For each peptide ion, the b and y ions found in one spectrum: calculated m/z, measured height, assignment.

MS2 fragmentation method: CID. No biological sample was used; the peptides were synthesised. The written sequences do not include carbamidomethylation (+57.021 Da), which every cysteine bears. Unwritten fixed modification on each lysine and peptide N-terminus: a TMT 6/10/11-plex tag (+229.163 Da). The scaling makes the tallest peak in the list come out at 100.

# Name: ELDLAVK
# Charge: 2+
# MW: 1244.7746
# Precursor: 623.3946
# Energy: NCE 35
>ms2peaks
1. 887.5764 -> I=26 y6
2. 870.5134 -> I=28 b6
3. 774.4922 -> I=25 y5
4. 771.4450 -> I=28 b5
5. 700.4079 -> I=18 b4
6. 659.4653 -> I=87 y4
7. 587.3238 -> I=100 b3
8. 546.3813 -> I=25 y3
9. 475.3441 -> I=26 y2
10. 472.2969 -> I=17 b2
11. 444.2918 -> I=6 y6²⁺
12. 387.7498 -> I=3 y5²⁺
13. 376.2757 -> I=51 y1
14. 359.2128 -> I=23 b1
15. 330.2363 -> I=1 y4²⁺

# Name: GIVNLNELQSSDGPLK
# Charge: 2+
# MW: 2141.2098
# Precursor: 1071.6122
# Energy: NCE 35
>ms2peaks
1. 1766.9486 -> I=8 b15
2. 1742.9486 -> I=3 y14
3. 1643.8801 -> I=7 y13
4. 1556.8118 -> I=3 b13
5. 1529.8373 -> I=3 y12
6. 1499.7903 -> I=60 b12
7. 1416.7532 -> I=9 y11
8. 1384.7633 -> I=3 b11
9. 1302.7102 -> I=3 y10
10. 1297.7313 -> I=5 b10
11. 1210.6993 -> I=13 b9
12. 1173.6677 -> I=11 y9
13. 1082.6407 -> I=9 b8
14. 969.5566 -> I=21 b7
15. 932.5250 -> I=14 y7
16. 871.9779 -> I=2 y14²⁺
17. 845.4930 -> I=6 y6
18. 840.5141 -> I=8 b6
19. 758.4610 -> I=6 y5
20. 726.4711 -> I=7 b5
21. 643.4340 -> I=100 y4
22. 613.3871 -> I=14 b4
23. 587.3375 -> I=2 y9²⁺
24. 586.4125 -> I=5 y3
25. 499.3441 -> I=6 b3
26. 489.3598 -> I=5 y2
27. 400.2757 -> I=4 b2
28. 376.2757 -> I=15 y1

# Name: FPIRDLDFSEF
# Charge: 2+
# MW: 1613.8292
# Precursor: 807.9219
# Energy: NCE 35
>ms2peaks
1. 1449.7576 -> I=1 b10
2. 1320.7150 -> I=3 b9
3. 1238.6052 -> I=37 y10
4. 1233.6830 -> I=4 b8
5. 1086.6145 -> I=7 b7
6. 1028.4684 -> I=2 y8
7. 971.5876 -> I=2 b6
8. 858.5035 -> I=11 b5
9. 757.3403 -> I=2 y6
10. 743.4766 -> I=2 b4
11. 725.3824 -> I=48 b10²⁺
12. 660.8611 -> I=9 b9²⁺
13. 617.3451 -> I=9 b8²⁺
14. 587.3754 -> I=7 b3
15. 543.8109 -> I=100 b7²⁺
16. 529.2293 -> I=2 y4
17. 486.2974 -> I=4 b6²⁺
18. 474.2914 -> I=1 b2
19. 429.7554 -> I=23 b5²⁺
20. 377.2386 -> I=16 b1

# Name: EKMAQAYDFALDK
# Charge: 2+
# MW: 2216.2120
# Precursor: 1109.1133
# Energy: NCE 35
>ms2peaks
1. 1859.0137 -> I=3 y12
2. 1841.9508 -> I=69 b12
3. 1726.9238 -> I=9 b11
4. 1613.8398 -> I=15 b10
5. 1542.8026 -> I=8 b9
6. 1501.7559 -> I=7 y11
7. 1395.7343 -> I=100 b8
8. 1370.7153 -> I=12 y10
9. 1299.6782 -> I=6 y9
10. 1280.7073 -> I=17 b7
11. 1171.6196 -> I=17 y8
12. 1117.6440 -> I=9 b6
13. 1046.6069 -> I=24 b5
14. 937.5192 -> I=20 y6
15. 930.0105 -> I=34 y12²⁺
16. 921.4791 -> I=20 b12²⁺
17. 918.5483 -> I=14 b4
18. 863.9656 -> I=2 b11²⁺
19. 847.5112 -> I=18 b3
20. 822.4922 -> I=93 y5
21. 807.4235 -> I=11 b10²⁺
22. 771.9050 -> I=7 b9²⁺
23. 716.4707 -> I=20 b2
24. 698.3708 -> I=17 b8²⁺
25. 675.4238 -> I=8 y4
26. 640.8573 -> I=4 b7²⁺
27. 604.3867 -> I=16 y3
28. 559.3256 -> I=2 b6²⁺
29. 491.3027 -> I=7 y2
30. 376.2757 -> I=58 y1
31. 359.2128 -> I=3 b1